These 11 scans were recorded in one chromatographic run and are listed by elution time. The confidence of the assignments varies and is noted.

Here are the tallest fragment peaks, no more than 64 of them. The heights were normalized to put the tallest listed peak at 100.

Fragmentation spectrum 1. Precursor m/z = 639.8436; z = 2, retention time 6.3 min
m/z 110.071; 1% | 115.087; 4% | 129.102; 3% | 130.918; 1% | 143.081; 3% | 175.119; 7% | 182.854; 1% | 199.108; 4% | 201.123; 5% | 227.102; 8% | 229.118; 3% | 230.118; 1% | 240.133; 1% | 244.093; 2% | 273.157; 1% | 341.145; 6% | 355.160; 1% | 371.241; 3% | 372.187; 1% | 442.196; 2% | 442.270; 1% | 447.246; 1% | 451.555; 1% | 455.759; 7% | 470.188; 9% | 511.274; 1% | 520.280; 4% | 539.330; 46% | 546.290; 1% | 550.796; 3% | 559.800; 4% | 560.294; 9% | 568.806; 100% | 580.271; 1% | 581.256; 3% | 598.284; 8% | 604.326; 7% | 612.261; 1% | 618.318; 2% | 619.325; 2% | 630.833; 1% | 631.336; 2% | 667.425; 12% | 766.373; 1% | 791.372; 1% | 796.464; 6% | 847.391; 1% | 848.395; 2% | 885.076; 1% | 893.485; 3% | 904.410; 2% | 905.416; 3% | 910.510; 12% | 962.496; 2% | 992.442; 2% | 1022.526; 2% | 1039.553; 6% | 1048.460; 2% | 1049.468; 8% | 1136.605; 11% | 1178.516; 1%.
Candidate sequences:
1) AAPENEKPAPVR (99%)
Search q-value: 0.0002 | Protein match: Small ribosomal subunit protein uS19 (RPS15, Q01855) | Position in protein: 66-77
Labelled peaks: 175.119: y1; 371.241: y3; 539.330: y5; 667.425: y6; 796.464: y7; 910.510: y8; 455.759: y8(2+); 1039.553: y9; 520.280: y9(2+); 1136.605: y10; 568.806: y10(2+); 604.326: y11(2+); 143.081: b2; 240.133: b3; 612.261: b6; 893.485: y8-17; 447.246: y8-17(2+); 1022.526: y9-17; 511.274: y9-18(2+); 559.800: y10-18(2+); 560.294: y10-17(2+); 115.087: a2; 630.833: prec-18(2+); 631.336: prec-17(2+); 199.108: int. PE-28; 227.102: int. PE; 244.093: int. EN; 341.145: int. PEN; 372.187: int. NEK; 470.188: int. PENE; 598.284: int. PENEK

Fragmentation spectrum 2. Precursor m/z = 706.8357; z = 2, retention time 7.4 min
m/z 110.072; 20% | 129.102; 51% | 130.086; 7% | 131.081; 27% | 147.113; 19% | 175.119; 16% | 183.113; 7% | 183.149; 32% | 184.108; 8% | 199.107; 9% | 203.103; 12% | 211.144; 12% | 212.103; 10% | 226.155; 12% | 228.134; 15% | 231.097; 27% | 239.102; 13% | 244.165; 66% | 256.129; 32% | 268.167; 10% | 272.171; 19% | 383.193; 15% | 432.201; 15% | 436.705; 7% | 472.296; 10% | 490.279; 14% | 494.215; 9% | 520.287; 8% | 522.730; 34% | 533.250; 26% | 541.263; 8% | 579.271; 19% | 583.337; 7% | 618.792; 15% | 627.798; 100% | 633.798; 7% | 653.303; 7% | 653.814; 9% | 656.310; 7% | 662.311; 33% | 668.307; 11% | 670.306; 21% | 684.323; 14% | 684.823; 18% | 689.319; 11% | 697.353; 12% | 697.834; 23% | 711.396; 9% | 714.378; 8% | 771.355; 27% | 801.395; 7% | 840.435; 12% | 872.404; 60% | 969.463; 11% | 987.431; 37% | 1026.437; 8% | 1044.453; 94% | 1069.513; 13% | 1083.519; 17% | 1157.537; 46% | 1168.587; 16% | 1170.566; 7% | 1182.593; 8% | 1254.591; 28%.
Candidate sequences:
1) TEVNEEQASHLR (90%)
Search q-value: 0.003 | Protein match: Protein SSO1 (SSO1, P32867) | Position in protein: 66-77
Labelled peaks: 175.119: y1; 583.337: y5; 711.396: y6; 840.435: y7; 969.463: y8; 1083.519: y9; 1182.593: y10; 656.310: y11(2+); 231.097: b2; 533.250: y9-18(2+); 203.103: a2; 697.834: prec-18(2+); 110.072: immonium H

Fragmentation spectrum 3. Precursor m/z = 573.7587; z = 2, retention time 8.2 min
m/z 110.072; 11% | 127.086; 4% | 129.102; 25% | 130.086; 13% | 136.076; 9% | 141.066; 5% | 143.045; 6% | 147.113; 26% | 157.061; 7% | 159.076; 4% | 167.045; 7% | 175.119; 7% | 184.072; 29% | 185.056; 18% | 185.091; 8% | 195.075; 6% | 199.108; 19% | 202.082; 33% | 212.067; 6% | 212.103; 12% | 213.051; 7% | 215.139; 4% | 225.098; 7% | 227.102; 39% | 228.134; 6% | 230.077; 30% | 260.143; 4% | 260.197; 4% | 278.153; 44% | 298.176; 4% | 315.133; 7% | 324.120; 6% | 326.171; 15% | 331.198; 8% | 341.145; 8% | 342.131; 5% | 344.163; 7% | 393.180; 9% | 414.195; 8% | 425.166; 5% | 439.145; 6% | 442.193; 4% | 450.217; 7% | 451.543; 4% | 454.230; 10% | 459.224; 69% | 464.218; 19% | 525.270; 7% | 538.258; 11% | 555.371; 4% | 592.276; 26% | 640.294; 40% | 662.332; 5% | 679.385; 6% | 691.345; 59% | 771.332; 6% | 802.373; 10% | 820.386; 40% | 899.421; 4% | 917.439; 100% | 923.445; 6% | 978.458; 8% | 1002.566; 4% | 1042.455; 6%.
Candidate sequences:
1) NDPEVQADMK (99%)
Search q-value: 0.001 | Protein match: Heat shock protein SSA1 (SSA1, P10591) | Position in protein: 77-86
Labelled peaks: 147.113: y1; 278.153: y2; 393.180: y3; 464.218: y4; 592.276: y5; 691.345: y6; 820.386: y7; 917.439: y8; 459.224: y8(2+); 230.077: b2; 129.102: y1-18; 130.086: y1-17; 260.143: y2-18; 802.373: y7-18; 899.421: y8-18; 450.217: y8-18(2+); 212.067: b2-18; 213.051: b2-17; 439.145: b4-17; 202.082: a2; 199.108: int. PE-28; 227.102: int. PE; 228.134: int. VQ; 315.133: int. QAD; 324.120: int. DPE-18; 326.171: int. PEV; 342.131: int. DPE; 414.195: int. VQAD; 454.230: int. PEVQ; 525.270: int. PEVQA; 640.294: int. PEVQAD

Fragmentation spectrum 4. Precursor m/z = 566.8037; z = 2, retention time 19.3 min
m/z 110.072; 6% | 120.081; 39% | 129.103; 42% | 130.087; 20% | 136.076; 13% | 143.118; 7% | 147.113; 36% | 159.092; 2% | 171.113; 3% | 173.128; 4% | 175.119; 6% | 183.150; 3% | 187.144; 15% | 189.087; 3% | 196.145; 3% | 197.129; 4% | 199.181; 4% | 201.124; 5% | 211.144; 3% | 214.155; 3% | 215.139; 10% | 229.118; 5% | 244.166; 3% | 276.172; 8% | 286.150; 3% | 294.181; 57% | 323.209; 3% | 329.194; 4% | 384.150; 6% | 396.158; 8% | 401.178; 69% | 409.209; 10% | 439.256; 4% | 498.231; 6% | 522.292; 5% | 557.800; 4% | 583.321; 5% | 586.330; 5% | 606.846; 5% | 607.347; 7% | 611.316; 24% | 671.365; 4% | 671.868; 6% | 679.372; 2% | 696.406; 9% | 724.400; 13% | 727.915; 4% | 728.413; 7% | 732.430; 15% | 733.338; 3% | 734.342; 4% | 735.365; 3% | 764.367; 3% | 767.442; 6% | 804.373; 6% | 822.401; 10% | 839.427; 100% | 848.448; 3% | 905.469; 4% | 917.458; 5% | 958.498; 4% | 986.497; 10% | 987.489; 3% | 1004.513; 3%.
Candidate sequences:
1) REDPLLDFK (99%)
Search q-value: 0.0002 | Protein match: Aspartate-semialdehyde dehydrogenase (HOM2, P13663) | Position in protein: 328-336
Labelled peaks: 147.113: y1; 294.181: y2; 409.209: y3; 522.292: y4; 732.430: y6; 286.150: b2; 401.178: b3; 498.231: b4; 611.316: b5; 724.400: b6; 839.427: b7; 986.497: b8; 129.103: y1-18; 130.087: y1-17; 276.172: y2-18; 384.150: b3-17; 822.401: b7-17; 583.321: a5; 696.406: a6; 958.498: a8; 557.800: prec-18(2+); 183.150: int. PL-28; 201.124: int. LD-28; 211.144: int. PL; 229.118: int. LD; 439.256: int. DPLL; 120.081: immonium F

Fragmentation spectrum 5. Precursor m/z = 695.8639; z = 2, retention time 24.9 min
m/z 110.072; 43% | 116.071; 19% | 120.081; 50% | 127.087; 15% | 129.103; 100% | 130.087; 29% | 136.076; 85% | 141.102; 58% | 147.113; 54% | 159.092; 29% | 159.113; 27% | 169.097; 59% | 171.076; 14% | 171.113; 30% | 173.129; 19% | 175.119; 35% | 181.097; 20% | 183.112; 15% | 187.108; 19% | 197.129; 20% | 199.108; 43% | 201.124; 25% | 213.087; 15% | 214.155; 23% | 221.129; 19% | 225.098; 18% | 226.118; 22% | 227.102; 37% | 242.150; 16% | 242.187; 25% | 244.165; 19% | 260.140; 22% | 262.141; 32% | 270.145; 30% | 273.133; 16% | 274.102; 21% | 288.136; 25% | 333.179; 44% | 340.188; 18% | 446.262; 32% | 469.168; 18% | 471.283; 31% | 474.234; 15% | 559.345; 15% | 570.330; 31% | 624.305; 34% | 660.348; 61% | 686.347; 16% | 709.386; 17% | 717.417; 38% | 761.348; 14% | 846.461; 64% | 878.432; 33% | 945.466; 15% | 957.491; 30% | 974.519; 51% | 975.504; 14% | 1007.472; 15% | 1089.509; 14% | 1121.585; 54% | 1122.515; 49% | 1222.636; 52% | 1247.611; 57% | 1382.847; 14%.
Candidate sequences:
1) APTFQESALIADK (99%)
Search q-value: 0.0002 | Protein match: ATP synthase subunit gamma, mitochondrial (ATP3, P38077) | Position in protein: 170-182
Labelled peaks: 147.113: y1; 262.141: y2; 333.179: y3; 446.262: y4; 559.345: y5; 717.417: y7; 846.461: y8; 974.519: y9; 1121.585: y10; 1222.636: y11; 660.348: y12(2+); 169.097: b2; 270.145: b3; 761.348: b7; 945.466: b9; 129.103: y1-18; 130.087: y1-17; 957.491: y9-17; 141.102: a2; 242.150: a3; 171.113: int. PT-28; 181.097: int. PT-18; 199.108: int. PT; 474.234: int. PTFQ; 120.081: immonium F

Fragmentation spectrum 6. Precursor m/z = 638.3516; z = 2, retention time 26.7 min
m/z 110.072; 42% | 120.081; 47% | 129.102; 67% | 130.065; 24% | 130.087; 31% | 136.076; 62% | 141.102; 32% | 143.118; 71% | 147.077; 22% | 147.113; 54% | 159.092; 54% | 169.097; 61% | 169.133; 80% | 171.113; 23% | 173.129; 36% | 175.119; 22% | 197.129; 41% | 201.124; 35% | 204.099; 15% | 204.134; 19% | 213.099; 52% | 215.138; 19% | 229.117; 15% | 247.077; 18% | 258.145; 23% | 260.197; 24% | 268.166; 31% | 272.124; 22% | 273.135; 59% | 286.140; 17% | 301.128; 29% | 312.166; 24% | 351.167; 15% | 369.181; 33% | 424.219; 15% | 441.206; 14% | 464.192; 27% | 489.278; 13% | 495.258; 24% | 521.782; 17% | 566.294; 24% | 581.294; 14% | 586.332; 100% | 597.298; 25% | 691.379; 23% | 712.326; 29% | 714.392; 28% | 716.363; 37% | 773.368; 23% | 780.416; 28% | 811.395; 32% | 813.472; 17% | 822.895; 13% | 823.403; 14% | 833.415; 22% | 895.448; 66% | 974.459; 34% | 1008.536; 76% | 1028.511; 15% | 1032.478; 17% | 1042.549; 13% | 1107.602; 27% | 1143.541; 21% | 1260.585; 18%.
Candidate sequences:
1) APVIDTLAAGYGK (99%)
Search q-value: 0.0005 | Protein match: Large ribosomal subunit protein uL15 (RPL28, P02406) | Position in protein: 99-111
Labelled peaks: 147.113: y1; 204.134: y2; 424.219: y4; 495.258: y5; 566.294: y6; 895.448: y9; 1008.536: y10; 1107.602: y11; 169.097: b2; 268.166: b3; 129.102: y1-18; 130.087: y1-17; 141.102: a2; 136.076: immonium Y

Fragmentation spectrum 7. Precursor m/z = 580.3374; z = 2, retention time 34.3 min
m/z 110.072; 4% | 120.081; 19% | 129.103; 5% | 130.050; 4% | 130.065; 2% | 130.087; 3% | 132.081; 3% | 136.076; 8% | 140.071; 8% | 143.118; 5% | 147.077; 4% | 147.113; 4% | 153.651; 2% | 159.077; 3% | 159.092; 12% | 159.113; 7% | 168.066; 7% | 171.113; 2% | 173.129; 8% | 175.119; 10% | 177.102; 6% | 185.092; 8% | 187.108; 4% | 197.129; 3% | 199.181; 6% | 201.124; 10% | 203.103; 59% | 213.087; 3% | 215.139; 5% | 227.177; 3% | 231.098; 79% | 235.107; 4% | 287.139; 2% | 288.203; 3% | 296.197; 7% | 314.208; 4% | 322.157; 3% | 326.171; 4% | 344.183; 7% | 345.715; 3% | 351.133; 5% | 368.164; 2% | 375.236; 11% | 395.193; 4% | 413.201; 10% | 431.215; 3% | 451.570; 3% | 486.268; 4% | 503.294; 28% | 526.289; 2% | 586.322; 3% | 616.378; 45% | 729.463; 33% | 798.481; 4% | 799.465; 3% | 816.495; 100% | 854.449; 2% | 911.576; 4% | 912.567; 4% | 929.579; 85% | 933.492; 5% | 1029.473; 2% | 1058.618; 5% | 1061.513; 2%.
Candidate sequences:
1) TELSLLQSLR (99%)
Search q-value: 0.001 | Protein match: Glucokinase-1 (GLK1, P17709) | Position in protein: 387-396
Labelled peaks: 175.119: y1; 288.203: y2; 375.236: y3; 503.294: y4; 616.378: y5; 729.463: y6; 816.495: y7; 929.579: y8; 1058.618: y9; 231.098: b2; 344.183: b3; 431.215: b4; 486.268: y4-17; 798.481: y7-18; 799.465: y7-17; 911.576: y8-18; 213.087: b2-18; 326.171: b3-18; 413.201: b4-18; 526.289: b5-18; 203.103: a2; 173.129: int. LS-28; 199.181: int. LL-28; 201.124: int. LS; 227.177: int. LL; 296.197: int. LSL-18; 314.208: int. LSL

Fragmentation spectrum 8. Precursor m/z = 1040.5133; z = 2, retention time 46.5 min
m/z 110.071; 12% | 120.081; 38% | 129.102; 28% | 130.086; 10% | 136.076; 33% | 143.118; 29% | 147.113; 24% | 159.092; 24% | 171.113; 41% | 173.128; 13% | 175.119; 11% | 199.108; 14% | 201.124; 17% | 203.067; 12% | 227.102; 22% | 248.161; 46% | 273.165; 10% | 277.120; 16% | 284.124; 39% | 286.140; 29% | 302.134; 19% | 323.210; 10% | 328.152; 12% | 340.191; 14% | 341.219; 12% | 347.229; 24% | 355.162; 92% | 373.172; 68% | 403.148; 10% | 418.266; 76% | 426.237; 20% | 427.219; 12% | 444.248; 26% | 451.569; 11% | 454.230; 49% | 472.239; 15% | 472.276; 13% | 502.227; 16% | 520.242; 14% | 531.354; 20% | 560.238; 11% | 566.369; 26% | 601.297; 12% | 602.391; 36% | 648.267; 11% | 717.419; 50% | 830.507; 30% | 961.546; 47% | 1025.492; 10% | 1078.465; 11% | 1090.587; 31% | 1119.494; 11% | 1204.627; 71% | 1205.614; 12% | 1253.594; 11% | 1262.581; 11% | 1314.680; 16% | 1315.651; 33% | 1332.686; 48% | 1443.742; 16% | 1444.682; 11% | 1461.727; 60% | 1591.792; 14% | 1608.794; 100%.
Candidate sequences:
1) AVDSVFEQNEMIDAIAVTK (99%)
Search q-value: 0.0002 | Protein match: Large ribosomal subunit protein uL3 (RPL3, P14126) | Position in protein: 204-222
Labelled peaks: 147.113: y1; 248.161: y2; 347.229: y3; 418.266: y4; 531.354: y5; 602.391: y6; 717.419: y7; 830.507: y8; 961.546: y9; 1090.587: y10; 1204.627: y11; 1332.686: y12; 1461.727: y13; 1608.794: y14; 171.113: b2; 286.140: b3; 373.172: b4; 472.239: b5; 1119.494: b10; 129.102: y1-18; 130.086: y1-17; 1314.680: y12-18; 1315.651: y12-17; 355.162: b4-18; 454.230: b5-18; 601.297: b6-18; 143.118: a2; 444.248: a5; 173.128: int. VT-28; 201.124: int. VT; 203.067: int. DS; 277.120: int. FE; 284.124: int. VDS-18; 302.134: int. VDS; 120.081: immonium F

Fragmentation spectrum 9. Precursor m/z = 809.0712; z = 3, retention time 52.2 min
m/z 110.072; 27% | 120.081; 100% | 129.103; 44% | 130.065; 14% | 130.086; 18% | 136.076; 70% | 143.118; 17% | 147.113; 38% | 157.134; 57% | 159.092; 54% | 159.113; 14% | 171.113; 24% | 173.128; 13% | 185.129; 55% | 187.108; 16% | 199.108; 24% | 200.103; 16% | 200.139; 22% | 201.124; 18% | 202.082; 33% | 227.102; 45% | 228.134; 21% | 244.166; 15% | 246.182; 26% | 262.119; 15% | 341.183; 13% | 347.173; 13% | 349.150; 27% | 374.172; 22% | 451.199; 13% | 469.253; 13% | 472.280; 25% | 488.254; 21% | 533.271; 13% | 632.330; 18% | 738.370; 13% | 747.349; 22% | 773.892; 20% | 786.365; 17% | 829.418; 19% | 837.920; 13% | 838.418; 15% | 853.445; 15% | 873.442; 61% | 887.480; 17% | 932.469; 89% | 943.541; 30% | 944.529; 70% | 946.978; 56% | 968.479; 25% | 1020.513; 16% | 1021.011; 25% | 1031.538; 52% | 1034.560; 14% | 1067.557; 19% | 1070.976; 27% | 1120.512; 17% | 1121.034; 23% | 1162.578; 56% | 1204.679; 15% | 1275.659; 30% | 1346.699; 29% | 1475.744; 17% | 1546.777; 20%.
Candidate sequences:
1) LASNFFAQAEALMVGKDEEQVK (99%)
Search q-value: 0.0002 | Protein match: Glucose-6-phosphate isomerase (PGI1, P12709) | Position in protein: 434-455
Labelled peaks: 147.113: y1; 246.182: y2; 632.330: y5; 747.349: y6; 932.469: y8; 1031.538: y9; 1162.578: y10; 1275.659: y11; 1346.699: y12; 1475.744: y13; 738.370: y13(2+); 1546.777: y14; 773.892: y14(2+); 837.920: y15(2+); 873.442: y16(2+); 946.978: y17(2+); 1020.513: y18(2+); 1121.034: y20(2+); 185.129: b2; 533.271: b5; 129.103: y1-18; 130.086: y1-17; 829.418: y15-17(2+); 157.134: a2; 244.166: a3; 200.103: int. AQ; 200.139: int. QV-28; 202.082: int. SN; 228.134: int. QV; 262.119: int. NF; 347.173: int. FAQ; 349.150: int. SNF; 120.081: immonium F; 838.418: y15(2+)+i; 1021.011: y18(2+)+i

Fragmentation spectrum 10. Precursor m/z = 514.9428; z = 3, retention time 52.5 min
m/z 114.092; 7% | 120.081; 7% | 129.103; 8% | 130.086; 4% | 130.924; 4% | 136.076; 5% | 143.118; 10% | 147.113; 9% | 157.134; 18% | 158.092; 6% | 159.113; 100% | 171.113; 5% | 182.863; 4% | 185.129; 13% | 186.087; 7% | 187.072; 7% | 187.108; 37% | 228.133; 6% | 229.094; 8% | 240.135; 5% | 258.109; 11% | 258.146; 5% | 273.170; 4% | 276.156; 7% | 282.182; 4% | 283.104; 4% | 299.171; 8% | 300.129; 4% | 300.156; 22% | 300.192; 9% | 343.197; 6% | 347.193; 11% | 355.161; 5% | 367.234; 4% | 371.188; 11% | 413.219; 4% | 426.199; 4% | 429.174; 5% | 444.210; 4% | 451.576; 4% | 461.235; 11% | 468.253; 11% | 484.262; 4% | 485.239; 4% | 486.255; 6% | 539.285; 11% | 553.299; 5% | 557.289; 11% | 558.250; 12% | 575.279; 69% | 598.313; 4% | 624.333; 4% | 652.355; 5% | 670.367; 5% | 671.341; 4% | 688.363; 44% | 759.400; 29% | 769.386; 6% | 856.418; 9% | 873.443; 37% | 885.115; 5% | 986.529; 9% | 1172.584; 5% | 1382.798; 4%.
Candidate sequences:
1) SVLADALNAINNAEK (99%)
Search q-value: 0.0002
Labelled peaks: 147.113: y1; 276.156: y2; 347.193: y3; 461.235: y4; 575.279: y5; 688.363: y6; 759.400: y7; 873.443: y8; 986.529: y9; 1172.584: y11; 187.108: b2; 300.192: b3; 486.255: b5; 557.289: b6; 129.103: y1-18; 130.086: y1-17; 258.146: y2-18; 444.210: y4-17; 558.250: y5-17; 671.341: y6-17; 856.418: y8-17; 282.182: b3-18; 539.285: b6-18; 159.113: a2; 157.134: int. LA-28; 158.092: int. NA-28; 185.129: int. LA; 186.087: int. NA; 187.072: int. AD; 228.133: int. LN; 229.094: int. NN; 258.109: int. ADA; 299.171: int. ALN; 300.129: int. NNA; 300.156: int. LAD; 429.174: int. NNAE

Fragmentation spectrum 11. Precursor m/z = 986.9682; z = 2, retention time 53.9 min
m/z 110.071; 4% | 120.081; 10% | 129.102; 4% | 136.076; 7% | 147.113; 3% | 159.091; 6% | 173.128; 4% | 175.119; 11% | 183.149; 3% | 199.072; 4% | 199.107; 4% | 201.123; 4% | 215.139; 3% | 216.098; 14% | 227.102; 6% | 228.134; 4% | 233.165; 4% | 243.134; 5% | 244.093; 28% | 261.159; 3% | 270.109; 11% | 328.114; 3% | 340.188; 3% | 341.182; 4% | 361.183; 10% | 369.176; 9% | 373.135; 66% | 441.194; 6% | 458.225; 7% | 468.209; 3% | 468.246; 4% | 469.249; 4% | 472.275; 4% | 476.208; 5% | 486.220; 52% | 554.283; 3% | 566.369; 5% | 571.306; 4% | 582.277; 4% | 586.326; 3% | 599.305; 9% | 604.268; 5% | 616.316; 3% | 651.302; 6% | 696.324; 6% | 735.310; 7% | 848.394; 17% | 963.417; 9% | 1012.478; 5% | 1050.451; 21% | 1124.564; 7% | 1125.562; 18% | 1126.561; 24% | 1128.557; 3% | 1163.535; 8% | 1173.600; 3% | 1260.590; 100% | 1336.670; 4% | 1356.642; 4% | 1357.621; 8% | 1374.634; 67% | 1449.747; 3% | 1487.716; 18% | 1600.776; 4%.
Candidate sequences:
1) (cam)-GEELINPISDLMQDADR (50%)
2) GE(cam)ELINPISDLMQDADR (25%)
The doubt is over which residue is modified.
Labelled peaks for the leading candidate: 175.119: y1; 361.183: y3; 476.208: y4; 604.268: y5; 735.310: y6; 848.394: y7; 963.417: y8; 1050.451: y9; 1163.535: y10; 582.277: y10(2+); 1260.590: y11; 1374.634: y12; 1487.716: y13; 244.093: b2; 373.135: b3; 486.220: b4; 599.305: b5; 468.209: b4-18; 696.324: b6-17; 216.098: a2; 458.225: a4; 571.306: a5; 173.128: int. IS-28; 201.123: int. IS; 215.139: int. EL-28; 228.134: int. IN; 243.134: int. EL

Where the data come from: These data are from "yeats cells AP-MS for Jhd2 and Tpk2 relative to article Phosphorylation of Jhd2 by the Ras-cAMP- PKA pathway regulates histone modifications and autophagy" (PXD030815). Sampled organism(s): Saccharomyces cerevisiae. The sample: material: affinity-purified protein complexes from cell lysate; medium: YPD rich medium; time: grown to OD600 1.0; extract: anti-FLAG or IgG bead affinity purification, on-bead trypsin digest. Digestion enzyme: trypsin. Note that the data were acquired on Q Exactive HF with HCD fragmentation.